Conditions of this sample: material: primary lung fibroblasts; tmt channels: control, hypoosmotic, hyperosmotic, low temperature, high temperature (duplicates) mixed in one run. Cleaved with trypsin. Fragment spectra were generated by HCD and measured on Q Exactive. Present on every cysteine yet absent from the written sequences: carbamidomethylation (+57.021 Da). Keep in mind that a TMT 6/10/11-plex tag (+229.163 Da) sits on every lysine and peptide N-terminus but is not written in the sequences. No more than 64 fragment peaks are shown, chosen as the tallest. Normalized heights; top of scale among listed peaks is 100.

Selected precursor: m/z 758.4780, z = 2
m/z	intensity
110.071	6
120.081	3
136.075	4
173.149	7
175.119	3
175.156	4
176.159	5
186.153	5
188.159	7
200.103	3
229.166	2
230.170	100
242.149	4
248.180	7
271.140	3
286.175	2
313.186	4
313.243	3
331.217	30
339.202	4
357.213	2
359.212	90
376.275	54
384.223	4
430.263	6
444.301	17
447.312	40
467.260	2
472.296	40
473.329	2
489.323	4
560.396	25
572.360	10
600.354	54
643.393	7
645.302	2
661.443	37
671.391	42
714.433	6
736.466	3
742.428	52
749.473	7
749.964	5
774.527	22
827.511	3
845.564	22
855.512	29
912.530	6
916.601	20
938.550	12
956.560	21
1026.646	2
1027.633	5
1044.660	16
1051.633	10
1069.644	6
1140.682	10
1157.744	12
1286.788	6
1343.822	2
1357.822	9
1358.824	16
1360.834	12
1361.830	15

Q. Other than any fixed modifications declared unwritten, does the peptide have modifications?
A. No reportable modification.

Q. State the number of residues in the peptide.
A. It contains 10 residues.

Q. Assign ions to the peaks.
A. {"200.103": "internal-QA", "230.170": "whole tag", "242.149": "internal-IQ", "271.140": "internal-QAA", "286.175": "internal-ALT", "313.186": "internal-IQA", "331.217": "a1", "357.213": "internal-AALT", "359.212": "b1", "376.275": "y1", "384.223": "internal-IQAA", "444.301": "a2", "447.312": "y2", "472.296": "b2", "560.396": "y3", "572.360": "a3", "600.354": "b3", "643.393": "a4", "661.443": "y4", "671.391": "b4", "714.433": "a5", "742.428": "b5", "749.473": "precursor-H2O²⁺", "749.964": "precursor-NH3²⁺", "774.527": "y5", "827.511": "a6", "845.564": "y6", "855.512": "b6", "916.601": "y7", "938.550": "b7-H2O", "956.560": "b7", "1026.646": "y8-H2O", "1027.633": "y8-NH3", "1044.660": "y8", "1051.633": "b8-H2O", "1069.644": "b8", "1140.682": "b9", "1157.744": "y9"}

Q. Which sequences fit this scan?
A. EIQAALTLAK (prob. 99%)

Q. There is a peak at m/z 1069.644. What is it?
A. That's b8 at m/z 1069.644, in other words the first 8 residues (EIQAALTL), charge 1+.

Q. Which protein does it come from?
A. 3-hydroxyacyl-CoA dehydrogenase type-2 (Hsd17b10, O08756), residues 70 to 79.

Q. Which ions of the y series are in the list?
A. y1, y2, y3, y4, y5, y6, y7, y8 and y9.